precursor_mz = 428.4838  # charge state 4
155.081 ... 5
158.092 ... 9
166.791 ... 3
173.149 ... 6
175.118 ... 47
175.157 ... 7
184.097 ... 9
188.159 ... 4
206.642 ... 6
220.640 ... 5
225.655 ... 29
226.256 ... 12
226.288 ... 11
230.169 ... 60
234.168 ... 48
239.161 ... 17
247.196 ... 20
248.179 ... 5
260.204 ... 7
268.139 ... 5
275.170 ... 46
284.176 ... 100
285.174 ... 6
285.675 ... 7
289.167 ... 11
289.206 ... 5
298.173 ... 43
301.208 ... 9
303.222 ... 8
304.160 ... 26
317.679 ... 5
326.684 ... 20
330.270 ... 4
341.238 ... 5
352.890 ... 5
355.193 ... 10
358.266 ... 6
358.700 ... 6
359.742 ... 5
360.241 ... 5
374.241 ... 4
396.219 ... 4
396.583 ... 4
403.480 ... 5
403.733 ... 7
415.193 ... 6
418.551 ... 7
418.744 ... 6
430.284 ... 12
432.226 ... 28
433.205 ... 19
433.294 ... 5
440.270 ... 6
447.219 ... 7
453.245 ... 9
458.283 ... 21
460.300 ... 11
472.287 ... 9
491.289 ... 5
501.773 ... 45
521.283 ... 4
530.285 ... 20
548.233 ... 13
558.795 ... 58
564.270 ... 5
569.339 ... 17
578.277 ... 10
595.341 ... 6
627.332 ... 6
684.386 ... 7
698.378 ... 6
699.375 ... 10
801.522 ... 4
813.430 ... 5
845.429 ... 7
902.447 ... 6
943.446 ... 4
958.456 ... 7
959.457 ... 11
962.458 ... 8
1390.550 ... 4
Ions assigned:
175.118 y1 +R
304.160 y2 +E
433.205 y3 +E
548.233 y4 +D
453.245 y5^2 +K[TMT6plex]
501.773 y6^2 +P
530.285 y7^2 +G
558.795 y8^2 +G
627.332 y9^2 +H
418.551 y9^3
458.283 b1 +[TMT6plex]-K[Succinyl]
595.341 b2 +H
298.173 b2^2
326.684 b3^2 +G
355.193 b4^2 +G
158.092 y1-17
415.193 y3-18
521.283 y7-18^2
289.167 b2-18^2
317.679 b3-18^2
430.284 a1
230.169 tag ion
Leading candidate: [TMT6plex]-K[Succinyl]HGGPK[TMT6plex]DEER 90%
Chemical formula: C67[13C]8H121N19[15N]2O24; Intensity explained: 42%; Cleavages seen: 9 of 9; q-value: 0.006; Taxon: Homo sapiens; Order not shown by the fragments: none

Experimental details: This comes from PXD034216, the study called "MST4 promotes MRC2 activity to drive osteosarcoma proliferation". The origin of the sample is Homo sapiens. Conditions of this sample: strain: SaOS-2; material: osteosarcoma cells; tmt mix: MST4 overexpression and empty vector control, three replicates each. The digest was prepared with trypsin. MS instrument: Orbitrap Fusion | fragmentation: HCD.